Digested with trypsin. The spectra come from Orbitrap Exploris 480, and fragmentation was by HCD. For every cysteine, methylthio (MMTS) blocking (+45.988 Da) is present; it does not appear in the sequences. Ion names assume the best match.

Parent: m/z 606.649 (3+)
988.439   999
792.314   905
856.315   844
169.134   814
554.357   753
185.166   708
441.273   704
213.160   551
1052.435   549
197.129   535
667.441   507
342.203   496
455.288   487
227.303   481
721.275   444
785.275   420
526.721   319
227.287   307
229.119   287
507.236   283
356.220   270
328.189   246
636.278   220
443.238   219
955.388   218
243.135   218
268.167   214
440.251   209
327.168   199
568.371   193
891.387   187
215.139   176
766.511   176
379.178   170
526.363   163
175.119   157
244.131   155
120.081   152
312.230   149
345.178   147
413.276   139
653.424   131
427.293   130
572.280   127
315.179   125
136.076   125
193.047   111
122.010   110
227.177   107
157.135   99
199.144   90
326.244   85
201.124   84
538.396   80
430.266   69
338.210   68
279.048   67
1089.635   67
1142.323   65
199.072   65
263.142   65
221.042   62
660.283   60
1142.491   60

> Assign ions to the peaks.
175.119 -> y1, 379.178 -> y3, 507.236 -> y4, 636.278 -> y5, 785.275 -> y6, 856.315 -> y7, 955.388 -> y8, 1052.435 -> y9, 526.721 -> y9²⁺, 213.160 -> b2, 312.230 -> b3, 441.273 -> b4, 554.357 -> b5, 667.441 -> b6, 766.511 -> b7, 315.179 -> y3-CH4SO, 443.238 -> y4-CH4SO, 572.280 -> y5-CH4SO, 721.275 -> y6-CH4SO, 792.314 -> y7-CH4SO, 891.387 -> y8-CH4SO, 988.439 -> y9-CH4SO, 185.166 -> a2, 413.276 -> a4, 526.363 -> a5, 268.167 -> int PVA, 326.244 -> int LIV, 328.189 -> int VVE, 338.210 -> int ELI-H2O, 342.203 -> int VEL, 356.220 -> int ELI, 455.288 -> int VELI

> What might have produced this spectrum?
IVVELIVPVACEQGM[Oxidation]R (confidence 0.99)